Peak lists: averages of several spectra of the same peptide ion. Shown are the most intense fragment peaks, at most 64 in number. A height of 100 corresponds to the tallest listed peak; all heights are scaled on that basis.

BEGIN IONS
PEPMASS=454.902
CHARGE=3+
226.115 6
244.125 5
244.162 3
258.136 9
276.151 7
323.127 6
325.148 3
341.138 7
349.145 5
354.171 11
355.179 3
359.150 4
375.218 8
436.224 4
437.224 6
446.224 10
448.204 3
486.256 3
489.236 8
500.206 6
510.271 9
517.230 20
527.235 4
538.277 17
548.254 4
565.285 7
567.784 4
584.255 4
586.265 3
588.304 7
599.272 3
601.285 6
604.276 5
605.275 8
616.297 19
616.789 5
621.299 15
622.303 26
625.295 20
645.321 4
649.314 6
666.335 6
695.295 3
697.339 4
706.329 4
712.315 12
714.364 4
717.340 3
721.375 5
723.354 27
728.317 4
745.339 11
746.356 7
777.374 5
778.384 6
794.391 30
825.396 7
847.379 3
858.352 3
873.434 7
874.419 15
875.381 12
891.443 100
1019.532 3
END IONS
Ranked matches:
* LDDKPAGQYVEK (confidence 99%)
Mods: none
Calculated mass: 1361.6827 Da
Intensity explained: 68%
Cleavages seen: 10 of 11
Stretches of unproven order: E11-K12
Marked peaks:
- y8, 891.44
- y7, 794.39
- y6, 723.35
- b6-H2O, 622.30
- internal-PAGQY, 517.23
- y11++, 625.30
- y11-H2O++, 616.30
- y4, 538.28
- y8-NH3, 874.42
- internal-PAGQ, 354.17
- y8++, 446.22
- y2-H2O, 258.14
- y9++, 510.27
- y3, 375.22
- y8-H2O, 873.43
- b8, 825.40
- y2, 276.15
- internal-PAG, 226.12
- y8-H2O++, 437.22
- y5, 666.34
- y5-NH3, 649.31
- y11-NH3++, 616.79
- internal-DK, 244.13
- internal-GQY, 349.15
- y10++, 567.78
- y6-NH3, 706.33
- internal-DDK, 359.15
- b7, 697.34
- y9, 1019.53
- internal-PAGQ M+1, 355.18

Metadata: Species: Zea mays. Acquired with CID fragmentation.